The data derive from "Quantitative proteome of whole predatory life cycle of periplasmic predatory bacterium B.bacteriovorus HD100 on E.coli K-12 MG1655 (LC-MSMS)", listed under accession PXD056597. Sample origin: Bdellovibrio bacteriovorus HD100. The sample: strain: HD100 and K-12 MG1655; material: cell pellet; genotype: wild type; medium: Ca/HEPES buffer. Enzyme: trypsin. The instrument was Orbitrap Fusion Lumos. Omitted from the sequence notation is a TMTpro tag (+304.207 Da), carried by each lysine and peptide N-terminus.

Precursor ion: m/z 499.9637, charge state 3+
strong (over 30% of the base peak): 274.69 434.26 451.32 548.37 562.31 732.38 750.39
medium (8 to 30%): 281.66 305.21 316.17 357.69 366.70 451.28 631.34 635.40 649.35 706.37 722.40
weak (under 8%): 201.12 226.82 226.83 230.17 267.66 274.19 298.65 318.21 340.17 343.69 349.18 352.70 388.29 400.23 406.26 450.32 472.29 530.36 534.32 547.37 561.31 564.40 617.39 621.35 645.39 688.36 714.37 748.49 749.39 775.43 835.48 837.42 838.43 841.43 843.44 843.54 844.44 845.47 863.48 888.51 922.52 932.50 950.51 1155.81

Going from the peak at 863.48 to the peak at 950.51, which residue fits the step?
A gap of 87.03 fits serine (S), residue mass 87.03.

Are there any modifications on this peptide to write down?
No reportable modification.

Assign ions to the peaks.
- 451.32: y(1) +K
- 548.37: y(2) +P
- 274.69: y(2)++
- 635.40: y(3) +S
- 318.21: y(3)++
- 748.49: y(4) +L
- 434.26: b(1) +E
- 562.31: b(2) +Q
- 649.35: b(3) +S
- 750.39: b(4) +T
- 863.48: b(5) +L
- 950.51: b(6) +S
- 530.36: y(2)-H2O
- 617.39: y(3)-H2O
- 631.34: b(3)-H2O
- 732.38: b(4)-H2O
- 845.47: b(5)-H2O
- 932.50: b(6)-H2O
- 406.26: a(1)
- 534.32: a(2)
- 621.35: a(3)
- 722.40: a(4)
- 835.48: a(5)
- 922.52: a(6)
- 201.12: LS internal
- 305.21: tag ion

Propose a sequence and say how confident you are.
- EQSTLSPK: 0.99

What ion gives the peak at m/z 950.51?
Identity of m/z 950.51: b(6) - the first 6 residues (EQSTLS), charge 1+.

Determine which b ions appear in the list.
b1, b2, b3, b4, b5 and b6.